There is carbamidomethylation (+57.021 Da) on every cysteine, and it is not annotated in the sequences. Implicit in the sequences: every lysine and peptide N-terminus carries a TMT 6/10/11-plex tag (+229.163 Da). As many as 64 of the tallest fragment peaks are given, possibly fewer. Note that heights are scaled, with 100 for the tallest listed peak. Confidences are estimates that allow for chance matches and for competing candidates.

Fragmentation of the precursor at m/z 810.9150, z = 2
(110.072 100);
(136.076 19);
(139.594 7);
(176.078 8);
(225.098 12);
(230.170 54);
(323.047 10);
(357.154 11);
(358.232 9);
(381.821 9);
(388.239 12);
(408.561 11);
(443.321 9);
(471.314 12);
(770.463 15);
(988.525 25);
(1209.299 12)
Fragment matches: 110.072 is H immonium, 230.170 is cleaved tag, 988.525 is b7, 136.076 is Y immonium, 770.463 is b5, 471.314 is b2, 225.098 is internal HS, 357.154 is y3, 443.321 is a2, 358.232 is b1
Top candidate: QILEGMSYLHSN
Probability correct: 80%
Neutral mass: 1619.815 Da

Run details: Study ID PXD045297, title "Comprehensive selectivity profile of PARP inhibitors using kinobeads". The origin of the sample is Homo sapiens. Sample details: material: lysate mix of HEK293, K-562, HepG2 cells and placenta; method: kinobeads pull-down, TMT labelled. Peptides were generated by digestion with trypsin.